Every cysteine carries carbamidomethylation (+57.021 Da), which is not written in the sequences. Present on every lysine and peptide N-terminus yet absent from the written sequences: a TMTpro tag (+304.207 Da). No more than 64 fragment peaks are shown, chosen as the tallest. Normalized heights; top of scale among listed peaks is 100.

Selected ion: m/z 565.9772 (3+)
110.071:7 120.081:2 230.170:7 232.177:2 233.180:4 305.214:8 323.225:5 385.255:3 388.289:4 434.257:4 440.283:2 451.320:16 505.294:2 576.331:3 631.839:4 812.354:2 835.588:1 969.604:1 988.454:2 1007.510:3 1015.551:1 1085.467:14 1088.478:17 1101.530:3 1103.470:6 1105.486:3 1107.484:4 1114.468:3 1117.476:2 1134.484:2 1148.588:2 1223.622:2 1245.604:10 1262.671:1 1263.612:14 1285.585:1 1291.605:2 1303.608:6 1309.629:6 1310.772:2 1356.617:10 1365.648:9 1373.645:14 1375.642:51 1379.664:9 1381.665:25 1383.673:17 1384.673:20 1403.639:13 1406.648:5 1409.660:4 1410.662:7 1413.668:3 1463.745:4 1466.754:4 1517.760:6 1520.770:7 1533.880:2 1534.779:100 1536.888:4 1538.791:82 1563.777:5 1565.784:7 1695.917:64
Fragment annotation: nothing assigned
Possible sequences: no peptide assigned
Neutral mass: 1694.910 Da

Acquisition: Species sampled: Rattus norvegicus. The peptides come from proteins digested with trypsin. Data acquired on Q Exactive HF.